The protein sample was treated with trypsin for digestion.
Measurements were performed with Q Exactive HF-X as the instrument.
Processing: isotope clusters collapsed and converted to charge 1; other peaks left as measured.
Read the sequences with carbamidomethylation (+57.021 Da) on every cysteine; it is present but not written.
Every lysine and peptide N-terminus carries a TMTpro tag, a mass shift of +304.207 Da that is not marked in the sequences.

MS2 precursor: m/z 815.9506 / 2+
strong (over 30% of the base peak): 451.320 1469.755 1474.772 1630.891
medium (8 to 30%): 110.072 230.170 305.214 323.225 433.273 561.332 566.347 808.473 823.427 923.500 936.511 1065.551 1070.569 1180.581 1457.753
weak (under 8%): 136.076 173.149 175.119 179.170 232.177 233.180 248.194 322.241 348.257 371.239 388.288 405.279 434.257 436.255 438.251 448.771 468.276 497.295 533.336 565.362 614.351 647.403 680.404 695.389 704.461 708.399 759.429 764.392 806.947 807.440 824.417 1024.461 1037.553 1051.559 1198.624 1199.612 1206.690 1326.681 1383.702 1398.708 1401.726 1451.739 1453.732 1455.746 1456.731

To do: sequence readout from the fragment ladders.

With a charge of 2+, the precursor at m/z 815.9506 amounts to 1629.887 Da as a neutral molecule.

The y series is read from the C-terminus and starts from water plus a proton (19.018):
y1 451.320: +432.302 = K(+304.21)
y2 566.347: +115.027 = tentatively D
y3 695.389: +129.042 = E
y4 808.473: +113.084 = L/I
y5 923.500: +115.027 = D
y6 1070.569: +147.069 = F
y7 1198.624: +128.055 = Q
Difference between MH+ and the last y ion: 432.27 = Q with the terminal +304.21

b series, N-terminal end first, starting from the mass of a proton (1.007):
b1 433.273: +432.266 = Q with the terminal +304.21
b2 561.332: +128.059 = Q
b3 708.399: +147.067 = F
b4 823.427: +115.028 = D
b5 936.511: +113.084 = L/I
b6 1065.551: +129.040 = E
b7 1180.581: +115.030 = tentatively D
Taking water and the last b ion from MH+ leaves 432.30 = K(+304.21)

Sequence with mass gaps: QQFDLE[115.030]K. L is written for L/I.

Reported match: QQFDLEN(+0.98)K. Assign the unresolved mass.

115.030: N(+0.98), 115.027 by calculation
Whole peptide: calculated 1629.886 Da, measured 1629.887.

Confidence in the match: 0.99
Explained peaks:
451.32: y1 +K
566.35: y2 +N(+0.98)
695.39: y3 +E
808.47: y4 +L
923.50: y5 +D
1070.57: y6 +F
1198.62: y7 +Q
433.27: b1 +Q
561.33: b2 +Q
708.40: b3 +F
823.43: b4 +D
936.51: b5 +L
1065.55: b6 +E
1180.58: b7 +N(+0.98)
405.28: a1
533.34: a2
680.40: a3
1037.55: a6
806.95: parent-H2O 2+
807.44: parent-NH3 2+
1630.89: parent
305.21: tag ion